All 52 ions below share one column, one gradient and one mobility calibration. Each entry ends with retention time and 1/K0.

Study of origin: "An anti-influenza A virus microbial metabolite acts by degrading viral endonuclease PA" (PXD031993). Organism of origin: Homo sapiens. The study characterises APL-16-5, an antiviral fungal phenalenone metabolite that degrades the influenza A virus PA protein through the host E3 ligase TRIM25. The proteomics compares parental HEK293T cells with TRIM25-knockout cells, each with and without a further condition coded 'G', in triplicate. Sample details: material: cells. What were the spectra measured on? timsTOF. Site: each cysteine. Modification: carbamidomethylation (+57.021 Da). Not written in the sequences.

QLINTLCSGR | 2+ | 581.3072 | 30.9 min | 0.899
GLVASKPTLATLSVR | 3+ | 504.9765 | 42.6 min | 0.803
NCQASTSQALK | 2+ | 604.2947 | 7.9 min | 0.906
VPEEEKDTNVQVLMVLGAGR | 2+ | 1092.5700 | 60.2 min | 1.252
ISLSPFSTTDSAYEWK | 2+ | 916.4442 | 67.9 min | 1.187
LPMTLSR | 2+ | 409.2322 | 29.5 min | 0.784
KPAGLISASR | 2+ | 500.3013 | 11.0 min | 0.860
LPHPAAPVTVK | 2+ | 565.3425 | 23.3 min | 0.906
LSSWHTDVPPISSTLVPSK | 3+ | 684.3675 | 56.9 min | 0.876
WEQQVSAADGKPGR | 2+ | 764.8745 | 12.7 min | 1.013
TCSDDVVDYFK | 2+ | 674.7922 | 47.8 min | 0.997
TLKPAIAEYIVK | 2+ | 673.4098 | 45.8 min | 0.982
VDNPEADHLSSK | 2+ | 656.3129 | 9.5 min | 0.945
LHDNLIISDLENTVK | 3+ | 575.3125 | 61.7 min | 0.837
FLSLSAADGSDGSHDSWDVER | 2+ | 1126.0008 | 52.0 min | 1.330
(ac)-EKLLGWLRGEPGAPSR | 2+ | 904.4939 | 49.4 min | 1.187
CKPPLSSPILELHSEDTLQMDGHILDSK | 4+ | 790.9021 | 60.7 min | 1.049
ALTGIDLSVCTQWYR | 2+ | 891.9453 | 70.9 min | 1.108
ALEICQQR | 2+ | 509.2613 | 20.3 min | 0.820
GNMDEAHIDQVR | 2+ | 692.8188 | 16.4 min | 0.999
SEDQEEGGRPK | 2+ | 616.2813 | 5.1 min | 0.893
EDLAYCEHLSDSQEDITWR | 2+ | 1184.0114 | 47.6 min | 1.259
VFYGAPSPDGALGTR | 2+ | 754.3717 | 43.1 min | 1.031
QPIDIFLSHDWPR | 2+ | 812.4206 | 68.6 min | 1.113
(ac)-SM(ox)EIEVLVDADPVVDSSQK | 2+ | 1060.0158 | 49.2 min | 1.204
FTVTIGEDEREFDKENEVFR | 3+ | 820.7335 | 52.3 min | 1.019
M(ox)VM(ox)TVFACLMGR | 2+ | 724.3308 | 64.4 min | 0.992
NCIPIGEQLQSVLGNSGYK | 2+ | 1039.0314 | 71.7 min | 1.201
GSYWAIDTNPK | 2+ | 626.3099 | 40.0 min | 0.963
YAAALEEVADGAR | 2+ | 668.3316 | 39.0 min | 0.968
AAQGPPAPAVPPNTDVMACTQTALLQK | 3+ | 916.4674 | 60.4 min | 1.034
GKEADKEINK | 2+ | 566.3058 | 2.6 min | 0.869
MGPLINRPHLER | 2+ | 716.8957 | 24.2 min | 1.059
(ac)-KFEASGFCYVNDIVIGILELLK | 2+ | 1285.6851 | 87.7 min | 1.326
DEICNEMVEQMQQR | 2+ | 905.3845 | 44.9 min | 1.079
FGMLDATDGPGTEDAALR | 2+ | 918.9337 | 55.1 min | 1.134
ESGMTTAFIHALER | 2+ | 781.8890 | 57.7 min | 1.079
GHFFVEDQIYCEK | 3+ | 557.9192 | 42.0 min | 0.845
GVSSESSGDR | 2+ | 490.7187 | 5.4 min | 0.805
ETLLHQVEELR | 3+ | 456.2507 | 46.4 min | 0.782
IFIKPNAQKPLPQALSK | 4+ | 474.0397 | 33.8 min | 0.854
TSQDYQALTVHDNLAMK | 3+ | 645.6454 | 37.8 min | 0.924
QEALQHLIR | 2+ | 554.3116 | 25.8 min | 0.902
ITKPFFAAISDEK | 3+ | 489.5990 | 45.1 min | 0.823
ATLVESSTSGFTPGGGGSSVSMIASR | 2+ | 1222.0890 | 54.2 min | 1.294
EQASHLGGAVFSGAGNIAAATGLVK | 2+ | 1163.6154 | 64.2 min | 1.329
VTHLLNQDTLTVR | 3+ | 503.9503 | 34.0 min | 0.819
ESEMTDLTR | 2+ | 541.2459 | 20.3 min | 0.876
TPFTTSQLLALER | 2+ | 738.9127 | 63.3 min | 1.030
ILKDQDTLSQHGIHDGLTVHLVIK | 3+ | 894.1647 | 43.9 min | 1.127
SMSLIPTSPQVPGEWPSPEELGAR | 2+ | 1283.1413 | 79.0 min | 1.319
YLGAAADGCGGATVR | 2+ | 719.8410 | 21.1 min | 0.992